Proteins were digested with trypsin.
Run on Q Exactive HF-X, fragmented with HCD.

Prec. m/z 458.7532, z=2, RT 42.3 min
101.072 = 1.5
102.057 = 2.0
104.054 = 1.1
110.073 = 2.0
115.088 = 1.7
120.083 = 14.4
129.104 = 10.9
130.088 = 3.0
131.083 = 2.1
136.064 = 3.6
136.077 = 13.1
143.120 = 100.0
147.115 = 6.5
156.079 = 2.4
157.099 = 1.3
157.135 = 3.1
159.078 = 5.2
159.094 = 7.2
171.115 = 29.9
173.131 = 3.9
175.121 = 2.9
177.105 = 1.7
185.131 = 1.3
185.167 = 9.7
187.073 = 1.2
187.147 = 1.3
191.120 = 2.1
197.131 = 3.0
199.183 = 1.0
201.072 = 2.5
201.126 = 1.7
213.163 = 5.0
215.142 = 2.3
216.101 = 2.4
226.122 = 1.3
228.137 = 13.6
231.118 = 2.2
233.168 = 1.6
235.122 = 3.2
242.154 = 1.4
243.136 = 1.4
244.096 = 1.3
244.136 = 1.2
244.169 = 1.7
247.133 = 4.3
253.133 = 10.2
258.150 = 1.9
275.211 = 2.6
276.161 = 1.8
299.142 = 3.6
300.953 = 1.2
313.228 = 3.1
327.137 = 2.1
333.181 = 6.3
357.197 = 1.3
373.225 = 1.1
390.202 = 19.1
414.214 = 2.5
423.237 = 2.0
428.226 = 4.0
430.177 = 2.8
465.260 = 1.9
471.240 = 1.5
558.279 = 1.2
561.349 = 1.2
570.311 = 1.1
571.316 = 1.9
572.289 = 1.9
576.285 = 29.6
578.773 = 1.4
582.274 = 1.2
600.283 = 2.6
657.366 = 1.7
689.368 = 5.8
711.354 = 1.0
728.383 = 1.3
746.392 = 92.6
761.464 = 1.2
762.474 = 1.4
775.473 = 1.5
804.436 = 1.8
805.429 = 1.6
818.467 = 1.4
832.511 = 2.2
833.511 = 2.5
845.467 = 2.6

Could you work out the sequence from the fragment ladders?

With m/z 458.7532 and charge 2+, the precursor has a neutral mass of 915.492 Da.

y ladder from the C-terminus, baseline water + proton = 19.018:
y1 147.115: +128.097 = K
y2 276.161: +129.046 = E
y3 333.181: +57.020 = G
y4 390.202: +57.021 = G
y5 576.285: +186.083 = W
y6 689.368: +113.083 = L/I
y7 746.392: +57.024 = G
y8 845.467: +99.075 = V
Beyond the last y ion, up to the whole peptide (MH+): 71.03 = A

b ladder as read from the N-terminus, with a proton (1.007) as the base:
b2 171.115: +170.108 = a gap that fits A + V, or G + L/I (order open)
b3 228.137: +57.022 = G

For the matched peptide, AVGLWGGEK, the calculated mass is 915.481 Da. The masses do not tell L from I, so that choice is not read from the ladders.

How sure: 0.99
Annotated peaks:
* 102.057 = imm. E
* 129.104 = y1-H2O
* 130.088 = y1-NH3
* 143.120 = a2
* 147.115 = y1
* 157.099 = internal-VG
* 159.078 = internal-GE-CO
* 159.094 = imm. W
* 171.115 = b2
* 187.073 = internal-GE
* 228.137 = b3
* 244.096 = internal-GGE
* 258.150 = y2-H2O
* 276.161 = y2
* 333.181 = y3
* 357.197 = internal-GLW
* 390.202 = y4
* 423.237 = y8^2
* 430.177 = internal-WGGE
* 558.279 = y5-H2O
* 576.285 = y5
* 689.368 = y6
* 728.383 = y7-H2O
* 746.392 = y7
* 845.467 = y8